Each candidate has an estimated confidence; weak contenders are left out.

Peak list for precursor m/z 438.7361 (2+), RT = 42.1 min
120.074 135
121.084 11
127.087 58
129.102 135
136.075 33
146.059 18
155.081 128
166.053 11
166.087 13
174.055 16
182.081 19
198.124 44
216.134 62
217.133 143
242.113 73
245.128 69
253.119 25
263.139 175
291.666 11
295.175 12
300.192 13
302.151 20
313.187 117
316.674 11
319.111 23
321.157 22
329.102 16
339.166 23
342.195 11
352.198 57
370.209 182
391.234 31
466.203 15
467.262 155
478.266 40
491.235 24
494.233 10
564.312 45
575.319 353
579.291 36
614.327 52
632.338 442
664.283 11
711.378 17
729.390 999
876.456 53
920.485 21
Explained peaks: 729.390 is y7+; 632.338 is y6+; 575.319 is y5+; 370.209 is internal GPSK; 263.139 is y2+; 467.262 is internal PGPSK; 217.133 is a2+; 155.081 is internal PG; 313.187 is internal PSK; 242.113 is internal GPS; 245.128 is b2+; 216.134 is internal SK; 127.087 is internal PG-CO; 876.456 is parent+; 614.327 is b6+; 564.312 is internal PGPSKP; 198.124 is internal SK-H2O; 478.266 is y4+; 391.234 is y3+; 339.166 is internal PGPS; 302.151 is b3+; 711.378 is b7+; 166.087 is y1+; 295.175 is internal PSK-H2O; 316.674 is y6++
Likeliest peptide: FPGPSKPF 99%
Mods: none
Molecular formula: C44H61N9O10
Theoretical neutral mass: 875.4541 Da
Intensity explained: 83%
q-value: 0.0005
Source protein: T-cell-specific surface glycoprotein CD28 (CD28, P10747)
Residues: 146-153
Residues the ladder does not order: none

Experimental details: The sample was obtained from Homo sapiens. Experimental condition: strain: C1R.B*35:01; material: B-lymphoblastoid cells; genotype: transfected with HLA-B*35:01; treatment: uninfected; extract: HLA class I peptides immunopurified with W6/32 antibody; fraction: pool 7. No enzymatic digestion preceded the measurement of these peptides. Instrument of acquisition: Q Exactive.